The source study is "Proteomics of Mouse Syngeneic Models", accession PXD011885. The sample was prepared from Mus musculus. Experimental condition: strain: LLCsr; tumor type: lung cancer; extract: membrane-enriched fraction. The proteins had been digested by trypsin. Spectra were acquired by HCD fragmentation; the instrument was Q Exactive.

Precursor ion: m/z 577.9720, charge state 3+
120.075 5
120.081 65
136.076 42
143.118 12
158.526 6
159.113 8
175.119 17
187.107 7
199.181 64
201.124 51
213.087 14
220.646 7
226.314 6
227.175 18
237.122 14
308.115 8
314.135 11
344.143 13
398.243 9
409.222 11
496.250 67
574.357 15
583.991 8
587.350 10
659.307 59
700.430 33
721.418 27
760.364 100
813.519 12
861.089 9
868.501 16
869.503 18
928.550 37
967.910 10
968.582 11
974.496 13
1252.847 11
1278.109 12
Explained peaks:
  120.081 Imm-F
  136.076 Imm-Y
  175.119 y1
  199.181 a2
  213.087 internal-PD
  227.175 b2
  314.135 internal-PDT
  409.222 y3
  496.250 y4
  659.307 y5
  760.364 y6
  974.496 y8
Suggested sequence: LIATFPDTLTYSAYR
Probability correct: 0.99
Competing matches: none close
Mods: none
Chemical formula: C81H122N18O24
Precursor mass error: +3.6 ppm
Share of listed intensity explained: 56%
Cleavages seen: 7 of 14
Observed mass: 1730.894 Da